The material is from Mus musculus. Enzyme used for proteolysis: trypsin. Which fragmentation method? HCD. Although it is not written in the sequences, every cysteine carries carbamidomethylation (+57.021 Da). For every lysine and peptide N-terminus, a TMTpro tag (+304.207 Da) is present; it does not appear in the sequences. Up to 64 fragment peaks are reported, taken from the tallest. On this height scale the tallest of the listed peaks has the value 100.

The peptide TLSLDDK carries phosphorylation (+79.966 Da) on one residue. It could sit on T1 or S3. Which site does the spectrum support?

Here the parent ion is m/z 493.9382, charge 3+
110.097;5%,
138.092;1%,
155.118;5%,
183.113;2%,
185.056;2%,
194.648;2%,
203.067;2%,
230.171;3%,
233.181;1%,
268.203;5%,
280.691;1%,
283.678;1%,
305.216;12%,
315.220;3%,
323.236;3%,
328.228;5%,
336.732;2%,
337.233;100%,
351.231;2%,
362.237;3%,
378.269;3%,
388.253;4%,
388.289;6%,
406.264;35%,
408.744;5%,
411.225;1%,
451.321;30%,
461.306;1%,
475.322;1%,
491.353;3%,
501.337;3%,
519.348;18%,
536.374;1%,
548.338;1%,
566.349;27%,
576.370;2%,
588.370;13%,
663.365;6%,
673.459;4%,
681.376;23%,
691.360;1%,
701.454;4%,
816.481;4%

The site turns out to be S3: TLS(+79.97)LDDK. When tested against b1 at 406.264 and b2 at 519.348, the placement at S3 holds and the placement at T1 does not.

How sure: near certain
Peak labels: 283.68 -> y2^2; 305.22 -> cleaved tag; 378.27 -> a1; 406.26 -> b1; 451.32 -> y1; 491.35 -> a2; 501.34 -> b2-H2O; 519.35 -> b2; 548.34 -> y2-H2O; 566.35 -> y2; 588.37 -> b3-H3PO4; 663.37 -> y3-H2O; 681.38 -> y3; 701.45 -> b4-H3PO4; 816.48 -> b5-H3PO4